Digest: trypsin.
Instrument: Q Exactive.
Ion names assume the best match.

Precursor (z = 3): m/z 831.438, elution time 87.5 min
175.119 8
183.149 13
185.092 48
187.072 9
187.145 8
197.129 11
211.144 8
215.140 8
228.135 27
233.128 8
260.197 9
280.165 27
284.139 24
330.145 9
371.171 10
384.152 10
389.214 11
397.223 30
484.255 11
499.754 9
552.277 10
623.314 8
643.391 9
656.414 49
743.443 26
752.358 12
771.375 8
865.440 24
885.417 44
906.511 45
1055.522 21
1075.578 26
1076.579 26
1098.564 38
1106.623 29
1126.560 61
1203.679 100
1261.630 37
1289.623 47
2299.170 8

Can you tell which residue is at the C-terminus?
K, lysine.

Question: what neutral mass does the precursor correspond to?
Using (m/z − 1.00728) × 3, the mass is 2491.292 Da.

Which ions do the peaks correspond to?
260.197  y2
187.145  y3++
656.414  y5
743.443  y6
906.511  y7
1106.623  y9
1203.679  y10
771.375  b7
885.417  b8
499.754  b9++
1055.522  b10
1126.560  b11
1289.623  b12
1098.564  a11
1261.630  a12
185.092  internal-PS
187.072  internal-GE
228.135  internal-LN
284.139  internal-PW
371.171  internal-SPW
397.223  internal-PWI
484.255  internal-SPWI

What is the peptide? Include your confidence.
1) SRGELNNNLGAYPSIYSPWIIK 99%

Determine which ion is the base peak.
You are looking at y10 at m/z 1203.679, which corresponds to the last 10 residues (PSIYSPWIIK), charge 1+.

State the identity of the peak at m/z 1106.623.
The peak at m/z 1106.623 belongs to y9, i.e. the last 9 residues (SIYSPWIIK), charge 1+.

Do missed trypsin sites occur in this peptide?
n = 1; after R2.

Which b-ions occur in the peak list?
b7, b8, b9, b10, b11 and b12.